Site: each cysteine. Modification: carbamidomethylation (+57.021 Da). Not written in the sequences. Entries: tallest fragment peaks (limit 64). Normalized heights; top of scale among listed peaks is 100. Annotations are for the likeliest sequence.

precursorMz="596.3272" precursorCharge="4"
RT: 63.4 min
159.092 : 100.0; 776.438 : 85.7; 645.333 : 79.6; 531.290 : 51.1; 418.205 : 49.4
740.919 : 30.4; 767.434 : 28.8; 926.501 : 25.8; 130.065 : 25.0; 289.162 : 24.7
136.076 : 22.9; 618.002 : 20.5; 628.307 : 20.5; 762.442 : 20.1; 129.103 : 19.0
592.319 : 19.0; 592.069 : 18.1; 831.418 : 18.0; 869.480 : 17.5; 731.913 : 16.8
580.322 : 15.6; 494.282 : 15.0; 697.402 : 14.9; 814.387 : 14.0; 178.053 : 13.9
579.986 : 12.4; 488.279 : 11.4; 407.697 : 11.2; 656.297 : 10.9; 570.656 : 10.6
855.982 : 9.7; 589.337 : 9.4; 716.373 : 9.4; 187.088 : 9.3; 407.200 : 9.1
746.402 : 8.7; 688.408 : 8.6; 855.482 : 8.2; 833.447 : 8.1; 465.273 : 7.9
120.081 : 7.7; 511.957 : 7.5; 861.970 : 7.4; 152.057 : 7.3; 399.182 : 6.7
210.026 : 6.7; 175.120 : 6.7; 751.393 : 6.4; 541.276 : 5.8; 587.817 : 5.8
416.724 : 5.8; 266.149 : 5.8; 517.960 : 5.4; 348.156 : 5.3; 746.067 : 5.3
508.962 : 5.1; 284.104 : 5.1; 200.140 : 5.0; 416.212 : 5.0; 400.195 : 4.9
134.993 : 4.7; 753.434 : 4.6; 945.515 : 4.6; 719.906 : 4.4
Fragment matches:
| m/z | ion |
|---|---|
| 175.120 | y1 +R |
| 289.162 | y2 +N |
| 418.205 | y3 +E |
| 531.290 | y4 +L |
| 266.149 | y4 2+ |
| 645.333 | y5 +N |
| 831.418 | y6 +W |
| 416.212 | y6 2+ |
| 348.156 | b3 +(+42.01)-AAY |
| 589.337 | b5 +KL |
| 688.408 | b6 +V |
| 697.402 | b12 2+ |
| 465.273 | b12 3+ |
| 740.919 | b13 2+ +S |
| 494.282 | b13 3+ |
| 776.438 | b14 2+ +A |
| 517.960 | b14 3+ |
| 869.480 | b15 2+ +W |
| 579.986 | b15 3+ |
| 926.501 | b16 2+ +N |
| 618.002 | b16 3+ |
| 400.195 | y3-H2O |
| 628.307 | y5-NH3 |
| 814.387 | y6-NH3 |
| 407.200 | y6-H2O 2+ |
| 407.697 | y6-NH3 2+ |
| 731.913 | b13-H2O 2+ |
| 767.434 | b14-H2O 2+ |
| 592.069 | p-NH3 4+ |
| 136.076 | imm(Y) |
| 159.092 | imm(W) |
| 580.322 | b15 3+ 13C |
| 592.319 | p-NH3 4+ 13C |
Rank 1: (+42.01)-AAYKLVLIRHGESAWNLENR
Estimated confidence: 0.99
Formula: C107H168N32O30
Precursor mass error: +8.1 ppm
Bond coverage: 11 of 19
Organism: Homo sapiens
Observed mass: 2381.280 Da
Residues the ladder does not order: A1-Y3, K4-L5, L7-E12

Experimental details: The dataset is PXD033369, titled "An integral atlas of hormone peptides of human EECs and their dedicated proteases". The sample originates from Homo sapiens. Experimental condition: genotype: PCSK2 knockout. Protease for the digest: trypsin. Data acquired on Orbitrap Exploris 480.